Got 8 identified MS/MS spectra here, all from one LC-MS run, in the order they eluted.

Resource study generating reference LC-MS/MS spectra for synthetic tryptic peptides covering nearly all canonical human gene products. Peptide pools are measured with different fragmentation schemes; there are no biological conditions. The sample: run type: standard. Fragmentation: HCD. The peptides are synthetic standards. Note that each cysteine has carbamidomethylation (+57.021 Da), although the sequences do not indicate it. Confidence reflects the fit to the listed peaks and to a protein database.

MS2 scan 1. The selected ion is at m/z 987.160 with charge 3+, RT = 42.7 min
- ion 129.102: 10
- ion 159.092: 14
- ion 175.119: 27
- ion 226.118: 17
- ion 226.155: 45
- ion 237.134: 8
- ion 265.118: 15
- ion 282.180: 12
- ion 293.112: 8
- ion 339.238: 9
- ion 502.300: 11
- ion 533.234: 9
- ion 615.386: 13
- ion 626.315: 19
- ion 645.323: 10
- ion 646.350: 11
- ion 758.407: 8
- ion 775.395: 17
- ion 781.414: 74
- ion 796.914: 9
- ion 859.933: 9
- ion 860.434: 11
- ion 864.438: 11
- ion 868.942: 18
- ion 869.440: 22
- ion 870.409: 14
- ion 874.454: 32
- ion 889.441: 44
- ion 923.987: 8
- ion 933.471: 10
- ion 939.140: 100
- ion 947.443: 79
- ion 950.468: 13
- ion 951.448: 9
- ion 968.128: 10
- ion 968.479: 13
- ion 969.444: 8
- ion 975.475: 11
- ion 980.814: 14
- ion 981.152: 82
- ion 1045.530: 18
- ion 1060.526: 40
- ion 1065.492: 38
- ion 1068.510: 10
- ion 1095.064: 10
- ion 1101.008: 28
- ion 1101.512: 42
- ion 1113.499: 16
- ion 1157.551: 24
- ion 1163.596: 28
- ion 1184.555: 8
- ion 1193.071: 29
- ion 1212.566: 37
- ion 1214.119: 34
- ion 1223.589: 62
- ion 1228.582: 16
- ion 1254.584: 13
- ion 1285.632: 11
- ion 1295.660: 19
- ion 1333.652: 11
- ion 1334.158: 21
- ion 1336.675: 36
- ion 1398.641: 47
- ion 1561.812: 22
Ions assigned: 175.119 (y1) | 646.350 (y6) | 775.395 (y7) | 947.443 (y9) | 1060.526 (y10) | 1223.589 (y11) | 1336.675 (y12) | 1561.812 (y14) | 781.414 (y14(2+)) | 874.454 (y15(2+)) | 923.987 (y16(2+)) | 1045.530 (y18(2+)) | 1095.064 (y19(2+)) | 1163.596 (y20(2+)) | 1214.119 (y21(2+)) | 1295.660 (y22(2+)) | 939.140 (y24(3+)) | 533.234 (b5) | 870.409 (b8) | 1113.499 (b10) | 1212.566 (b11) | 1398.641 (b12) | 868.942 (b15(2+)) | 950.468 (b16(2+)) | 1157.551 (b20(2+)) | 1193.071 (b21(2+)) | 859.933 (b15-18(2+)) | 860.434 (b15-17(2+)) | 1184.555 (b21-17(2+)) | 981.152 (precursor-18(3+)) | 226.118 (PQ internal) | 226.155 (PK internal) | 237.134 (HV internal) | 265.118 (YT internal) | 339.238 (PKL internal) | 502.300 (PKLY internal) | 615.386 (PKLYI internal) | 159.092 (imm. W) | 869.440 (b15(2+) isotope)
Match: GSPQYTHVNEVWPKLYIGDEATALDR
Certainty: high, 99%
Intensity explained: 73% | Precursor neutral mass: 2958.458 Da

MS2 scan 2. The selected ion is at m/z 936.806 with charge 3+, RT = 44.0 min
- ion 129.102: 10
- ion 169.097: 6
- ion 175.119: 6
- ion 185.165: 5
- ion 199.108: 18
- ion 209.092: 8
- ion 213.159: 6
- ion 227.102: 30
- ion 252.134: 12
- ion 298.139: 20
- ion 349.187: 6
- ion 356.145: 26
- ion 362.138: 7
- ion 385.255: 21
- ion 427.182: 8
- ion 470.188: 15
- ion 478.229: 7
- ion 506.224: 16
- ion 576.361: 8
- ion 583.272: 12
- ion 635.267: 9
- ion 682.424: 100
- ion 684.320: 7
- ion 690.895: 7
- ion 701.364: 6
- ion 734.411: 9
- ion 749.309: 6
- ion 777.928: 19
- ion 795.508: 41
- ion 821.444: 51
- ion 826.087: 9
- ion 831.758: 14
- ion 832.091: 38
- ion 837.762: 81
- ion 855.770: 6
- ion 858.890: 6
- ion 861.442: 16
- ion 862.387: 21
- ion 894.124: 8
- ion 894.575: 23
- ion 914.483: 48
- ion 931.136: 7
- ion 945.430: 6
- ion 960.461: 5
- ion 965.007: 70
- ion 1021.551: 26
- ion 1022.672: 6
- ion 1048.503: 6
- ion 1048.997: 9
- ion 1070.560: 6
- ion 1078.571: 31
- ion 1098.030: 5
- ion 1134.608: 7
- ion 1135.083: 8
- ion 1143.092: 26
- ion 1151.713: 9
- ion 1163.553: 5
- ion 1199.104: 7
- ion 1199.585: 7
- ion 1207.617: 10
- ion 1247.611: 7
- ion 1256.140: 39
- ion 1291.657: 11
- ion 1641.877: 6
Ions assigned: 175.119 (y1) | 385.255 (y3) | 682.424 (y6) | 795.508 (y7) | 894.575 (y8) | 1022.672 (y9) | 1151.713 (y10) | 576.361 (y10(2+)) | 690.895 (y13(2+)) | 734.411 (y14(2+)) | 777.928 (y15(2+)) | 1641.877 (y16) | 821.444 (y16(2+)) | 914.483 (y17(2+)) | 965.007 (y18(2+)) | 1021.551 (y19(2+)) | 1078.571 (y20(2+)) | 1143.092 (y21(2+)) | 1207.617 (y22(2+)) | 1256.140 (y23(2+)) | 837.762 (y23(3+)) | 1291.657 (y24(2+)) | 861.442 (y24(3+)) | 227.102 (b2) | 298.139 (b3) | 1199.104 (y22-17(2+)) | 209.092 (b2-18) | 506.224 (b5-18) | 635.267 (b6-18) | 749.309 (b7-18) | 862.387 (b8-18) | 199.108 (a2) | 931.136 (precursor-17(3+)) | 169.097 (PA internal) | 185.165 (VL-28 internal) | 213.159 (VL internal) | 356.145 (PEE internal) | 427.182 (APEE internal) | 470.188 (PEEN internal) | 583.272 (PEENL internal) | 684.320 (PEENLT internal)
Match: EPAPEENLTWSSSGGDEKVLPSIPLR
Certainty: high, 99%
Intensity explained: 82% | Precursor neutral mass: 2807.396 Da

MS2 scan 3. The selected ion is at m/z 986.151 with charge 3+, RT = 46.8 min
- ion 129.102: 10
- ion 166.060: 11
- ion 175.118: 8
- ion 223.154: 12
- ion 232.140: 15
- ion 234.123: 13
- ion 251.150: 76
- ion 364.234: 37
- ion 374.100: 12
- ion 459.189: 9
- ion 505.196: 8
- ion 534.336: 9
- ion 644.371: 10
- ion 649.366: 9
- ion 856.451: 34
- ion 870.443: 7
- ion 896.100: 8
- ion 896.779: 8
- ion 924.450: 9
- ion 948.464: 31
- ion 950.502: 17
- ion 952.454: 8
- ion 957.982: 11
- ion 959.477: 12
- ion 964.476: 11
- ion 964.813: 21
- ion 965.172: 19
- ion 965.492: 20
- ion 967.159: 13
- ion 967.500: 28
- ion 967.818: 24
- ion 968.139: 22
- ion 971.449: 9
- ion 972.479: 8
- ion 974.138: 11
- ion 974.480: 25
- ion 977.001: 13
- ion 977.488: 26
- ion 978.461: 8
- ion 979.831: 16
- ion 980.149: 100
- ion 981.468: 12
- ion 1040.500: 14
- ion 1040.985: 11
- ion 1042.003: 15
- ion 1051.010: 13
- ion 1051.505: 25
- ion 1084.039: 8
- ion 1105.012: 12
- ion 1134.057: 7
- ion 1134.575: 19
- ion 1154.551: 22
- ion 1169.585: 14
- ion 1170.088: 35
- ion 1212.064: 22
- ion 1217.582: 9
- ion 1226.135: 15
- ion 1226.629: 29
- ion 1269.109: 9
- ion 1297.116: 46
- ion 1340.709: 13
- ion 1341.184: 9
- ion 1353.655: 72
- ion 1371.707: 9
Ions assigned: 175.118 (y1) | 644.371 (y5) | 856.451 (y7) | 1040.500 (y18(2+)) | 1105.012 (y19(2+)) | 1154.551 (y20(2+)) | 1212.064 (y21(2+)) | 1297.116 (y23(2+)) | 1353.655 (y24(2+)) | 948.464 (y25(3+)) | 251.150 (b2) | 364.234 (b3) | 534.336 (b5) | 649.366 (b6) | 1051.010 (b19(2+)) | 952.454 (y16-18(2+)) | 1042.003 (b19-18(2+)) | 1269.109 (b23-18(2+)) | 223.154 (a2) | 980.149 (precursor-18(3+)) | 1051.505 (b19(2+) isotope)
Match: LHLGLDVEASERDAFSCTVPDELLNR
Certainty: fairly high, 90%
Intensity explained: 49% | Precursor neutral mass: 2955.431 Da

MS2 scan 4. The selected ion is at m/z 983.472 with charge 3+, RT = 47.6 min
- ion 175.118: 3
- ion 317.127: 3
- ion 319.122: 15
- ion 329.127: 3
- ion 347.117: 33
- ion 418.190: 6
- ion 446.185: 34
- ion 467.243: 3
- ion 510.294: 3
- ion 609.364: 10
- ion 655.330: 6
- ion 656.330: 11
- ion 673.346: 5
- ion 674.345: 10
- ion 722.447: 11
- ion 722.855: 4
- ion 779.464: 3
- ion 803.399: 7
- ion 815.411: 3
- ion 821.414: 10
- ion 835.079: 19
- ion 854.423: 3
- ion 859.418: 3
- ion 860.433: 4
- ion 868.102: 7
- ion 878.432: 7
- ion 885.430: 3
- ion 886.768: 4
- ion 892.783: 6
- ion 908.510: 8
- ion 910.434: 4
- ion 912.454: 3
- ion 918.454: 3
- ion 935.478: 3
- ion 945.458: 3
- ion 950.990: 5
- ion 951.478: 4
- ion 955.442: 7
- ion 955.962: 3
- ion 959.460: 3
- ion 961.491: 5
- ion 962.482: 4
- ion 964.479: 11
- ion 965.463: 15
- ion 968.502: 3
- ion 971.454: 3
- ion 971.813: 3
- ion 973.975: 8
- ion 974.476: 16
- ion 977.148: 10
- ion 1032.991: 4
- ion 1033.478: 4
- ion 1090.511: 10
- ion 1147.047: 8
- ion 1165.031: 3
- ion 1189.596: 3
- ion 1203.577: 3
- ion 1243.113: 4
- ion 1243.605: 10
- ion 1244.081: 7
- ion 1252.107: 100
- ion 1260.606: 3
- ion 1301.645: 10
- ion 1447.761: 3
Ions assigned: 175.118 (y1) | 1447.761 (y13) | 918.454 (y17(2+)) | 1032.991 (y19(2+)) | 1090.511 (y20(2+)) | 1147.047 (y21(2+)) | 1203.577 (y22(2+)) | 1252.107 (y23(2+)) | 835.079 (y23(3+)) | 1301.645 (y24(2+)) | 868.102 (y24(3+)) | 347.117 (b2) | 446.185 (b3) | 656.330 (b5) | 1243.113 (y23-18(2+)) | 1243.605 (y23-17(2+)) | 319.122 (a2) | 418.190 (a3)
Match: CWVPLLDNDSVSDNDTGTLSKDDLLR
Certainty: fairly high, 90%
Intensity explained: 53% | Precursor neutral mass: 2947.394 Da

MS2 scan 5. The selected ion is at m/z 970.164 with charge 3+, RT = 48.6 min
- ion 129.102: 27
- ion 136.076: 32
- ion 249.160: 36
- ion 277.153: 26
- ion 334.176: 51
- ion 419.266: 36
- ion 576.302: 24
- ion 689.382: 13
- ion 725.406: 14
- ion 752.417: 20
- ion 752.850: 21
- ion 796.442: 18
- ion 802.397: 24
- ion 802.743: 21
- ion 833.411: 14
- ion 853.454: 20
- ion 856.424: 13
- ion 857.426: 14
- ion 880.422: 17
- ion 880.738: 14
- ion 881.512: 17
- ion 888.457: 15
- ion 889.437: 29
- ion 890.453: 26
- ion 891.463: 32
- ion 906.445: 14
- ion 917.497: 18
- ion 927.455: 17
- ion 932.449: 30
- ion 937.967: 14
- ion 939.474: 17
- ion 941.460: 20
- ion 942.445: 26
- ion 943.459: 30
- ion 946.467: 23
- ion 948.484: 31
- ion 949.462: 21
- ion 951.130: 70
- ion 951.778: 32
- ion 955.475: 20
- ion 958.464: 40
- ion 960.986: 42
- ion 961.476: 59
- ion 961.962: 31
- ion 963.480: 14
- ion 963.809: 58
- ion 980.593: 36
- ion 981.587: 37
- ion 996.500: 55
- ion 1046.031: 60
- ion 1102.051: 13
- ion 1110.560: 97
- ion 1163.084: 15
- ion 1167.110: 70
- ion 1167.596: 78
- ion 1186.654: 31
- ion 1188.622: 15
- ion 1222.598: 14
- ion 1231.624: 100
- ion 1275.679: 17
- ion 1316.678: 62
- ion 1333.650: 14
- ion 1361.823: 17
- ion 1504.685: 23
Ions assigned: 1275.679 (y11) | 888.457 (y16(2+)) | 996.500 (y18(2+)) | 1046.031 (y19(2+)) | 1110.560 (y20(2+)) | 1167.110 (y21(2+)) | 1231.624 (y22(2+)) | 1316.678 (y24(2+)) | 277.153 (b2) | 334.176 (b3) | 576.302 (b5) | 689.382 (b6) | 917.497 (b8) | 1167.596 (b21(2+)) | 129.102 (y1-18) | 1102.051 (y20-17(2+)) | 1222.598 (y22-18(2+)) | 249.160 (a2) | 136.076 (imm. Y)
Match: LYGIEIEVTDINDSAPKFQAESLEVK
Certainty: fairly high, 90%
Intensity explained: 41% | Precursor neutral mass: 2907.470 Da

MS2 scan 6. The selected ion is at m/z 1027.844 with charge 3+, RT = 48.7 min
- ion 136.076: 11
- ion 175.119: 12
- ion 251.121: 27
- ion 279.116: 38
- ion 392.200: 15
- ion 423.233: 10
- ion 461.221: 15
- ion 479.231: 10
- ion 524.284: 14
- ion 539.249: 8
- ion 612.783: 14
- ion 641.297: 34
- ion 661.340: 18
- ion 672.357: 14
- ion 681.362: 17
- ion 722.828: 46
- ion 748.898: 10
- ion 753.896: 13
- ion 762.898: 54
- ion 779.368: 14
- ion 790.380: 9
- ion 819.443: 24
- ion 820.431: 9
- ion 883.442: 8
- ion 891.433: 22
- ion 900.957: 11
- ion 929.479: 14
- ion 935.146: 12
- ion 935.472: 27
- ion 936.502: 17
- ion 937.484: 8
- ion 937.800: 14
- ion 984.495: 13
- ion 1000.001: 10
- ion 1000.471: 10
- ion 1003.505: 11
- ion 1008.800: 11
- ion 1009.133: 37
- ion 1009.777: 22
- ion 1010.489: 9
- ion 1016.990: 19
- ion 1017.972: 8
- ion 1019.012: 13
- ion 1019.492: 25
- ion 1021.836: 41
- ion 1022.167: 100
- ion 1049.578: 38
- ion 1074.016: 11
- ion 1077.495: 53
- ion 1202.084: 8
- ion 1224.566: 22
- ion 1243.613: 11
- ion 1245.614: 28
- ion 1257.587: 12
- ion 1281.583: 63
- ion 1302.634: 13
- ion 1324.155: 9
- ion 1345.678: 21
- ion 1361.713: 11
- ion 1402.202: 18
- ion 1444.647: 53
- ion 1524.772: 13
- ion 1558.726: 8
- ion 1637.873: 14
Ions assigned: 175.119 (y1) | 423.233 (y3) | 524.284 (y4) | 661.340 (y5) | 790.380 (y6) | 891.433 (y7) | 1077.495 (y9) | 539.249 (y9(2+)) | 1224.566 (y10) | 612.783 (y10(2+)) | 1281.583 (y11) | 641.297 (y11(2+)) | 1444.647 (y12) | 722.828 (y12(2+)) | 779.368 (y13(2+)) | 1202.084 (y20(2+)) | 1245.614 (y21(2+)) | 1345.678 (y23(2+)) | 1402.202 (y24(2+)) | 279.116 (b2) | 392.200 (b3) | 479.231 (b4) | 936.502 (b8) | 1049.578 (b9) | 1361.713 (b12) | 681.362 (b12(2+)) | 1524.772 (b13) | 762.898 (b13(2+)) | 1637.873 (b14) | 819.443 (b14(2+)) | 900.957 (b15(2+)) | 929.479 (b16(2+)) | 461.221 (b4-18) | 672.357 (b12-18(2+)) | 753.896 (b13-18(2+)) | 251.121 (a2) | 1021.836 (precursor-18(3+)) | 1022.167 (precursor-17(3+)) | 136.076 (imm. Y)
Match: MFLSISTRLPSQYIYGFGETEHTTFR
Certainty: high, 99%
Intensity explained: 74% | Precursor neutral mass: 3080.510 Da

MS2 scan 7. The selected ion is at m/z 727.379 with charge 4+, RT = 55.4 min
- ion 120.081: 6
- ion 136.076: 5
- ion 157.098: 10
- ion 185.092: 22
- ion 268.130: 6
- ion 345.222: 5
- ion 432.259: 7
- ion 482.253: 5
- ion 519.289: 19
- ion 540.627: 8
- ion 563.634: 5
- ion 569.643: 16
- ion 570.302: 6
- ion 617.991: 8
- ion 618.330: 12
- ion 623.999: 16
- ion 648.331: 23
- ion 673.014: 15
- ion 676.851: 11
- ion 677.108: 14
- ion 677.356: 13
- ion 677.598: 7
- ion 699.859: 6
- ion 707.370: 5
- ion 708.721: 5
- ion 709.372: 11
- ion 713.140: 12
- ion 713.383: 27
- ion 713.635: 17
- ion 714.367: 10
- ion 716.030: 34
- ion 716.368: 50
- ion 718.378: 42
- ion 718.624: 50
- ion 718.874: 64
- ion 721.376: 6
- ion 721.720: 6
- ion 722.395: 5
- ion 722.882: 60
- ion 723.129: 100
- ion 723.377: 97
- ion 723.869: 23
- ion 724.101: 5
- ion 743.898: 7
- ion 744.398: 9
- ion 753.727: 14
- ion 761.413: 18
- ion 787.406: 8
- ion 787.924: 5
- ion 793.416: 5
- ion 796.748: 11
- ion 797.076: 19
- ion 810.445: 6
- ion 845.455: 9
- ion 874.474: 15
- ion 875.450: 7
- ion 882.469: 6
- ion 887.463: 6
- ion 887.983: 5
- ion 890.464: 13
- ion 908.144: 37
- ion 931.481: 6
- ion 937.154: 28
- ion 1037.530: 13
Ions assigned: 345.222 (y3) | 432.259 (y4) | 519.289 (y5) | 648.331 (y6) | 761.413 (y7) | 890.464 (y8) | 1037.530 (y9) | 793.416 (y20(3+)) | 845.455 (y22(3+)) | 874.474 (y23(3+)) | 908.144 (y24(3+)) | 937.154 (y25(3+)) | 185.092 (b2) | 810.445 (b15(2+)) | 540.627 (b15(3+)) | 569.643 (b16(3+)) | 623.999 (b17(3+)) | 673.014 (b18(3+)) | 716.030 (b19(3+)) | 753.727 (b20(3+)) | 796.748 (b21(3+)) | 744.398 (y7-17) | 268.130 (b3-18) | 157.098 (a2) | 722.882 (precursor-18(4+)) | 723.129 (precursor-17(4+)) | 120.081 (imm. F) | 136.076 (imm. Y) | 716.368 (b19(3+) isotope) | 723.377 (precursor-17(4+) isotope) | 797.076 (b21(3+) isotope)
Match: PSTSGVILSIRELEHSYFELESSGLR
Certainty: high, 99%
Intensity explained: 62% | Precursor neutral mass: 2905.487 Da

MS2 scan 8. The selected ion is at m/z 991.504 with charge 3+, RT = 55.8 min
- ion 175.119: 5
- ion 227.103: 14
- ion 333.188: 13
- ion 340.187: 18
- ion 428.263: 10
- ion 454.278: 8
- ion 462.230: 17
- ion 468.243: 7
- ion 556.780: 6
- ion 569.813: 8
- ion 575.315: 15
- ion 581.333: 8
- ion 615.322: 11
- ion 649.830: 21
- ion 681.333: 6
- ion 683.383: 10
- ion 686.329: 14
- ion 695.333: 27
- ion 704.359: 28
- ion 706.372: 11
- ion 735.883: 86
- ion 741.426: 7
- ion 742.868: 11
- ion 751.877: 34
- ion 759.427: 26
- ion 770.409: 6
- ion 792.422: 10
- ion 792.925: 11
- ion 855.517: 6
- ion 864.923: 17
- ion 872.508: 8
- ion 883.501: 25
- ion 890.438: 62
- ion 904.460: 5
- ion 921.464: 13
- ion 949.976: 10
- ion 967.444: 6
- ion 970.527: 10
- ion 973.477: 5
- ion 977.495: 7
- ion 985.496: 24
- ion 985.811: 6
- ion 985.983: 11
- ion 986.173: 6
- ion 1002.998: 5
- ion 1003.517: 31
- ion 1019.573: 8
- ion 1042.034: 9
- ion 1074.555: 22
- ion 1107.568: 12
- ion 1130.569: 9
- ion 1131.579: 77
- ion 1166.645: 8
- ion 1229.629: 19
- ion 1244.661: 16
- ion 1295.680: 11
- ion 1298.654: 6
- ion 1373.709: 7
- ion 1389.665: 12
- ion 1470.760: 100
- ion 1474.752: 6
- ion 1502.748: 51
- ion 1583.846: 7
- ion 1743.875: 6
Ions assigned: 175.119 (y1) | 333.188 (y3) | 462.230 (y4) | 575.315 (y5) | 704.359 (y6) | 890.438 (y7) | 1003.517 (y8) | 1074.555 (y9) | 1131.579 (y10) | 1244.661 (y11) | 1373.709 (y12) | 1470.760 (y13) | 735.883 (y13(2+)) | 1583.846 (y14) | 792.422 (y14(2+)) | 1743.875 (y15) | 454.278 (b4) | 683.383 (b6) | 770.409 (b7) | 883.501 (b8) | 970.527 (b9) | 1130.569 (b10) | 1229.629 (b11) | 615.322 (b11(2+)) | 1389.665 (b12) | 695.333 (b12(2+)) | 1502.748 (b13) | 751.877 (b13(2+)) | 864.923 (b15(2+)) | 921.464 (b16(2+)) | 949.976 (b17(2+)) | 985.496 (b18(2+)) | 1042.034 (b19(2+)) | 556.780 (b10-18(2+)) | 686.329 (b12-18(2+)) | 742.868 (b13-18(2+)) | 1474.752 (a13) | 227.103 (PE internal) | 340.187 (LPE internal) | 468.243 (PELGA internal) | 581.333 (PELGAL internal) | 792.925 (y14(2+) isotope)
Match: RSPLTQSISCVCLPELGALWEIESAR
Certainty: high, 99%
Intensity explained: 82% | Precursor neutral mass: 2971.490 Da